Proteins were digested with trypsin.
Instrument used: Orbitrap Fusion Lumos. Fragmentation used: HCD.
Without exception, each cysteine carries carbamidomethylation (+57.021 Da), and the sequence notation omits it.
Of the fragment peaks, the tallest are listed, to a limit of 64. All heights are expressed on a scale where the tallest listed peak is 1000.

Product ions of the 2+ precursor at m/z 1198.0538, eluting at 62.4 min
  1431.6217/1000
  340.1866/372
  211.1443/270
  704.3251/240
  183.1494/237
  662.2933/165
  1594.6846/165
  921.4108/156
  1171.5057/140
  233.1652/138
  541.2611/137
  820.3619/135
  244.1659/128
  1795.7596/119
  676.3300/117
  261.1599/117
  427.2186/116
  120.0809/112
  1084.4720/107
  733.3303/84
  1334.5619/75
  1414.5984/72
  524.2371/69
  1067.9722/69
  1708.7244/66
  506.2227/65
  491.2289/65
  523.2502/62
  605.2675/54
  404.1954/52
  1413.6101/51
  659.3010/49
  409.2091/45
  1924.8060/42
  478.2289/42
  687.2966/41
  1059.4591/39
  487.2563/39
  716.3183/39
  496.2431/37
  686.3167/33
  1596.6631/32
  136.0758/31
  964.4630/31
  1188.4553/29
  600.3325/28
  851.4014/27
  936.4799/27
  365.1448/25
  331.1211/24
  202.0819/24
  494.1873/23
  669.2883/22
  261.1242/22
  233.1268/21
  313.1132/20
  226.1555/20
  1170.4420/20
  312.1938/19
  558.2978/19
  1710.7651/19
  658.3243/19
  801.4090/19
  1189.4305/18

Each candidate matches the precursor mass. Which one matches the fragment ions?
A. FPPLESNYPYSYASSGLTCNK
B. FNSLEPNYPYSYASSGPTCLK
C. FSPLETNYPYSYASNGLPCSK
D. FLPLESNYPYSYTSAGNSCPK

D, namely FLPLESNYPYSYTSAGNSCPK.

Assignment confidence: strong, 90%
Explained peaks:
1431.6217,y13
340.1866,internal-PLE
211.1443,internal-LP
704.3251,internal-PLESNY
183.1494,internal-LP-CO
662.2933,y6
1594.6846,y14
921.4108,y9
1171.5057,y11
233.1652,a2
541.2611,internal-PLESN
820.3619,y8
244.1659,y2
1795.7596,y16
261.1599,b2
427.2186,internal-PLES
120.0809,immonium F
1084.4720,y10
733.3303,y7
1334.5619,y12
1414.5984,y13-NH3
1067.9722,y19++
1708.7244,y15
491.2289,y4
605.2675,y5
404.1954,y3
1413.6101,y13-H2O
1924.8060,y17
1059.4591,y19-NH3++
716.3183,y13++
136.0758,immonium Y
365.1448,internal-SNY
202.0819,internal-SN
494.1873,internal-ESNY
261.1242,internal-YP
233.1268,internal-YP-CO
226.1555,y2-H2O
801.4090,b7